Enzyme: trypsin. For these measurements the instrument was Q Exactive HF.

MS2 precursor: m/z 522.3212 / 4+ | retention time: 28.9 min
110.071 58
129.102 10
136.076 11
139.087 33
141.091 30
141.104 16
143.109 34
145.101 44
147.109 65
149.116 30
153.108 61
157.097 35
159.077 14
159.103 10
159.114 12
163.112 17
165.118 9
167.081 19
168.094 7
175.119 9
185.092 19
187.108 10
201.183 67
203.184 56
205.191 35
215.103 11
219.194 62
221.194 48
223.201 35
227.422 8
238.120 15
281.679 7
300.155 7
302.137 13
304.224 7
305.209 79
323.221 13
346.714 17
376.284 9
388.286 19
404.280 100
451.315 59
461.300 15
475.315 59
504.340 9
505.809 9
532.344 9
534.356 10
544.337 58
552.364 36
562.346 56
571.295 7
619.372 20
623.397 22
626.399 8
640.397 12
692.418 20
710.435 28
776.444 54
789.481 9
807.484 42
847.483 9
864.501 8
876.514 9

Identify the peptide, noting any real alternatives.
(itraq8)-VASVDAK(itraq8)PSATK(itraq8), 0.99

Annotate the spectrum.
404.280 [b1] | 305.209 [intact tag] | 451.315 [y1] | 475.315 [b2] | 544.337 [b3-H2O] | 562.346 [b3] | 776.444 [b5] | 807.484 [y5] | 552.364 [y2] | 710.435 [y4] | 623.397 [y3] | 619.372 [int DAK(itraq8)] | 692.418 [y4-H2O] | 346.714 [y4-H2O++] | 640.397 [b7++] | 534.356 [a3] | 376.284 [a1] | 847.483 [b6] | 789.481 [y5-H2O]

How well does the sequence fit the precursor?
Calculation gives m/z 522.3213, hence an error of -0.2 ppm.

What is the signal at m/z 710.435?
You are looking at y4 at m/z 710.435, which corresponds to the last 4 residues (SATK), charge 1+.

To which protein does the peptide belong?
H15 domain-containing protein (A0A8C2RZ20), residues 114 to 125 (other genes whose proteins hold it: 1).

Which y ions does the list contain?
y1, y2, y3, y4 and y5.